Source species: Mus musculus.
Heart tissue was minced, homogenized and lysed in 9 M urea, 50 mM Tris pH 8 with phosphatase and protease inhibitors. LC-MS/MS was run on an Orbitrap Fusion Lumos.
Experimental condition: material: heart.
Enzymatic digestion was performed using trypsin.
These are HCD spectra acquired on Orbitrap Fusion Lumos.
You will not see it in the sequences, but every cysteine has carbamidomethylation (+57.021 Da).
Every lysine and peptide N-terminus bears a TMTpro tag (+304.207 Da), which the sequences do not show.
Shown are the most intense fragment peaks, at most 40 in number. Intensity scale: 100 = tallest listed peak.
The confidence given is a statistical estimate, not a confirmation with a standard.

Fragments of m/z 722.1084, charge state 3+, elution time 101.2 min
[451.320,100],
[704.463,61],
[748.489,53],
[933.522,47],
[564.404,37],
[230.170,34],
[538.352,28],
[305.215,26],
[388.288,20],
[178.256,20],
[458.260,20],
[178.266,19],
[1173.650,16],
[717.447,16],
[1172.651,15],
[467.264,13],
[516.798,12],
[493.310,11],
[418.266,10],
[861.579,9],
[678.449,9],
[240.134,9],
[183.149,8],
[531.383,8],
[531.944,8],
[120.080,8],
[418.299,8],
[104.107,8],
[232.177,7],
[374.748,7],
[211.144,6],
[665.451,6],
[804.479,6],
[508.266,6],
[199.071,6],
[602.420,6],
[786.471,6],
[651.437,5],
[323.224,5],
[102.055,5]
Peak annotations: 451.320 -> y1 +K, 538.352 -> y2 +S, 651.437 -> y3 +I, 748.489 -> y4 +P, 374.748 -> y4++, 861.579 -> y5 +L, 418.299 -> b1 +L, 531.383 -> b2 +L, 602.420 -> b3 +A, 717.447 -> b4 +D, 804.479 -> b5 +S, 933.522 -> b6 +E, 786.471 -> b5-H2O, 1172.651 -> b9-H2O, 183.149 -> int. LP-CO, 211.144 -> int. LP, 102.055 -> imm E, 305.215 -> tag ion, 1173.650 -> b9-H2O isotope
Match: LLADSEVASILPISK, probability 0.99
PTMs: only the fixed ones; Chemical formula: C86[13C]14H172N18[15N]4O29; Calculated mass: 2163.3012 Da; Backbone bonds with an ion: 11 of 14; Protein: Golgi-associated kinase 1B (Gask1b, Q3UPI1); Precursor neutral mass: 2163.303 Da; Residues whose order the peaks leave open: V7-I10